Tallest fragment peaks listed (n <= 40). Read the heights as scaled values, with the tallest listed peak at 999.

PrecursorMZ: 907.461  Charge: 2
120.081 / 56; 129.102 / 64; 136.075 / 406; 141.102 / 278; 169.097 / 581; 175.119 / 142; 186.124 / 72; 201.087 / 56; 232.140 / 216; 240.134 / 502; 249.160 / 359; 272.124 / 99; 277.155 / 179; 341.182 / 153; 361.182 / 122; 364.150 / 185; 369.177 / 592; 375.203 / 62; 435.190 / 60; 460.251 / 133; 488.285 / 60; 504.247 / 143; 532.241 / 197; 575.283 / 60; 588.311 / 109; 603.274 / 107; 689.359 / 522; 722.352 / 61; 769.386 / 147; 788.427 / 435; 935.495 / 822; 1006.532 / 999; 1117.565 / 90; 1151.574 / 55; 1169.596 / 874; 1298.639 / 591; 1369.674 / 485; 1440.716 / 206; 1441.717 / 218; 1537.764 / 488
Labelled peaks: 1006.532 (y9), 1169.596 (y10), 935.495 (y8), 369.177 (internal PAAE), 1298.639 (y11), 169.097 (internal PA), 689.359 (y6), 240.134 (internal PAA), 1537.764 (y14), 1369.674 (y12), 788.427 (y7), 136.075 (imm. Y), 249.160 (a2), 141.102 (internal PA-CO), 1441.717 (y13 isotope), 232.140 (y2), 1440.716 (y13), 532.241 (internal PAAEY), 364.150 (internal AEY), 277.155 (b2), 769.386 (y14^2), 175.119 (y1), 460.251 (y4), 361.182 (y3), 588.311 (y5), 603.274 (internal PAAEYA), 272.124 (internal AAE), 435.190 (internal AAEY), 201.087 (internal AE), 120.081 (imm. F), 1151.574 (y10-H2O)
Proposed sequence: YLPAAEYAFVTQVEGR
How sure: 99%
Monoisotopic mass: 1812.9046 Da | Bonds covered: 14 of 15 | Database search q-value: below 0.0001 | Neutral mass: 1812.907 Da

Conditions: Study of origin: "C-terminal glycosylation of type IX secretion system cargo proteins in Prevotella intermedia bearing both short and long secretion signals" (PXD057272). Taxon: Prevotella intermedia ATCC 25611 = DSM 20706. The sample: strain: ATCC 25611; medium: brain-heart infusion and tryptic soy broth with hemin, vitamin K and cysteine; time: 24 h growth. Digestion was done with trypsin. Data were collected on Orbitrap Fusion Lumos.